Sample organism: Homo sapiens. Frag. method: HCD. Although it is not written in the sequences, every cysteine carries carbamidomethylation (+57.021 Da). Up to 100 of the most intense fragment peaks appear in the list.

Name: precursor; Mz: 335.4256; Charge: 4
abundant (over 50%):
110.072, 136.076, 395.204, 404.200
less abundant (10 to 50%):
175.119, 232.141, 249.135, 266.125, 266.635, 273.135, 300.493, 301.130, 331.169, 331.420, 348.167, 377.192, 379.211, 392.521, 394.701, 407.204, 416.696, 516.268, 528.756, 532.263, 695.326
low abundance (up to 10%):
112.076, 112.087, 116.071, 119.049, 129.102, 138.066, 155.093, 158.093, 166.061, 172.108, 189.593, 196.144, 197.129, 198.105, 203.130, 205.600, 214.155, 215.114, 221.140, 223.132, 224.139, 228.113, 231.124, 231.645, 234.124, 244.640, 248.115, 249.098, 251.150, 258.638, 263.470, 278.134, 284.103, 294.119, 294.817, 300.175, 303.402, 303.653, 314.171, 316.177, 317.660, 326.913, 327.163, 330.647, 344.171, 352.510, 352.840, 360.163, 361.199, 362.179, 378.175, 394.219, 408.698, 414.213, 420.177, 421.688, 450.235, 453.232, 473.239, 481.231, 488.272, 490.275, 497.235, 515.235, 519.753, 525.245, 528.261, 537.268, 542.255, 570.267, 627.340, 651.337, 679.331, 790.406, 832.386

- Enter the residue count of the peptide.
  The peptide is 10 residues long.

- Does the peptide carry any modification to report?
  No modifications to list.

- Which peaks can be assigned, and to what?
  175.119  y1
232.141  y2
395.204  y3
198.105  y3(2+)
532.263  y4
266.635  y4(2+)
695.326  y5
348.167  y5(2+)
832.386  y6
416.696  y6(2+)
278.134  y6(3+)
473.239  y7(2+)
537.268  y8(2+)
404.200  y9(3+)
303.402  y9(4+)
394.219  b3
158.093  y1-17
215.114  y2-17
378.175  y3-17
189.593  y3-17(2+)
515.235  y4-17
528.756  y8-17(2+)
249.135  b2-17
377.192  b3-17
490.275  b4-17
627.340  b5-17
314.171  b5-17(2+)
790.406  b6-17
331.169  parent-17(4+)
251.150  int. IH
266.125  int. HQ
273.135  int. HY-28
301.130  int. HY
379.211  int. HQI
414.213  int. IHY
516.268  int. HQIH
110.072  imm(H)
112.087  imm(R-17)
136.076  imm(Y)
303.653  y9(4+)+i
331.420  parent-17(4+)+i

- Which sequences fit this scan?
  1. KHQIHYHYGR (prob. 99%)